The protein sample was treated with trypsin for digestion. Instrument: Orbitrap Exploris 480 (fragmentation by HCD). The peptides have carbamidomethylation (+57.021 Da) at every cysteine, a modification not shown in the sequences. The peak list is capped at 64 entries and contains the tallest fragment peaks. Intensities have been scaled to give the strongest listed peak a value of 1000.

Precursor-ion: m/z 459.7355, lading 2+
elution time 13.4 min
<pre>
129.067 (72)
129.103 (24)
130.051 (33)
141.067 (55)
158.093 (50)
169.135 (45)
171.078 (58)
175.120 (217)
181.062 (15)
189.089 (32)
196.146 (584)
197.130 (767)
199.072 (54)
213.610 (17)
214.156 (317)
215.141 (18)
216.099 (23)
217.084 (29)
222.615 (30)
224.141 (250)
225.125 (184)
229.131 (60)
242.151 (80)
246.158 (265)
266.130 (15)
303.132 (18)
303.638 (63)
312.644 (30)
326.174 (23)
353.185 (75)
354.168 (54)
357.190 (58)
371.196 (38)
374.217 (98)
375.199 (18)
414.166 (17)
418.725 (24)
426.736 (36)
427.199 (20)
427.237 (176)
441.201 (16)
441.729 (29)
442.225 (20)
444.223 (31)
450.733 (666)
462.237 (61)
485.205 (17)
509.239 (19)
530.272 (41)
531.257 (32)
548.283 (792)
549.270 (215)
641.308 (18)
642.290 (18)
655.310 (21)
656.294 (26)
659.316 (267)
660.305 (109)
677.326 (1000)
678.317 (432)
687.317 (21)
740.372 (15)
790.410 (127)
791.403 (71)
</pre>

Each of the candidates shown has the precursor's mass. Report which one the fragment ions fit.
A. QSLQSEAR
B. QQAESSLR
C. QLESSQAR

C. Counting the matched b and y ions gives 6 for A, 2 for B and 8 for C.

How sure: secure
Assigned peaks: 158.093 y1-NH3 | 175.120 y1 | 189.089 int(ES-CO) | 199.072 int(ES-H2O) | 214.156 a2 | 216.099 int(SQ) | 217.084 int(ES) | 222.615 y4-NH3++ | 224.141 b2-H2O | 225.125 b2-NH3 | 229.131 y2-NH3 | 242.151 b2 | 246.158 y2 | 266.130 y5-NH3++ | 303.132 int(SSQ) | 353.185 b3-H2O | 354.168 b3-NH3 | 357.190 y3-NH3 | 371.196 b3 | 374.217 y3 | 441.201 b4-NH3 | 444.223 y4-NH3 | 450.733 precursor-H2O++ | 530.272 y5-H2O | 531.257 y5-NH3 | 548.283 y5 | 655.310 b6-H2O | 656.294 b6-NH3 | 659.316 y6-H2O | 660.305 y6-NH3 | 677.326 y6 | 790.410 y7